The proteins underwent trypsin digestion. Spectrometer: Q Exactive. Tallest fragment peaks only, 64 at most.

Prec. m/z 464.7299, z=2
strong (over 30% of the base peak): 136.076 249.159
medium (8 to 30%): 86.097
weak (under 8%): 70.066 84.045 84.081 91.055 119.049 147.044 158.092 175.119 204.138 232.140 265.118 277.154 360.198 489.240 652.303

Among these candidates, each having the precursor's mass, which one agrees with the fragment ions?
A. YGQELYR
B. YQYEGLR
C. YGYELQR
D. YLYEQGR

Candidate D, YLYEQGR. Number of matched b and y ions: 1 for A, 1 for B, 1 for C and 6 for D.

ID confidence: high
Assigned peaks:
mz,ion
136.076,immonium Y
249.159,a2+
86.097,immonium L/I
360.198,y3+
652.303,y5+
489.240,y4+
277.154,b2+
175.119,y1+
232.140,y2+
84.045,immonium E-H2O
158.092,y1-NH3+